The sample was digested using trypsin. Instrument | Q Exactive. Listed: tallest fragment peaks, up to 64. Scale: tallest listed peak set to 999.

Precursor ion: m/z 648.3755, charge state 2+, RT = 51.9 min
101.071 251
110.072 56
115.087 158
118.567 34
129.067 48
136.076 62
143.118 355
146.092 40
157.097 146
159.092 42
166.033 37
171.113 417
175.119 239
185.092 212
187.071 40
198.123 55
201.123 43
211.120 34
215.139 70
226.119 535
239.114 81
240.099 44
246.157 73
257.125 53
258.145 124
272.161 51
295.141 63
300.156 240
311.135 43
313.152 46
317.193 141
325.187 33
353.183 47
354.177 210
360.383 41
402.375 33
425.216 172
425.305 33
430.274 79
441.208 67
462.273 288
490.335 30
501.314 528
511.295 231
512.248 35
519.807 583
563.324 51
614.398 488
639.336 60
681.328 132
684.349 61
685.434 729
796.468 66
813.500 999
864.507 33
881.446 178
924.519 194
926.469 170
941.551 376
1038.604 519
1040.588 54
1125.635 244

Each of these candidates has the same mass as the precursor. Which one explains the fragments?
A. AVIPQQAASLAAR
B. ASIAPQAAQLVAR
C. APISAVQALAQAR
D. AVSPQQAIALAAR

It's D: AVSPQQAIALAAR. Matched b and y ions stand at 7 for A, 4 for B, 2 for C and 15 for D.

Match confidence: near certain, 99%
Peak assignments:
- 175.119: y1
- 246.157: y2
- 317.193: y3
- 430.274: y4
- 501.314: y5
- 614.398: y6
- 685.434: y7
- 813.500: y8
- 941.551: y9
- 1038.604: y10
- 519.807: y10^2
- 1125.635: y11
- 563.324: y11^2
- 171.113: b2
- 258.145: b3
- 796.468: y8-NH3
- 924.519: y9-NH3
- 511.295: y10-NH3^2
- 143.118: a2
- 157.097: SP-CO internal
- 185.092: SP internal
- 198.123: PQ-CO internal
- 226.119: PQ internal
- 257.125: QQ internal
- 295.141: SPQ-H2O internal
- 313.152: SPQ internal
- 354.177: PQQ internal
- 425.216: PQQA internal
- 441.208: SPQQ internal
- 101.071: imm Q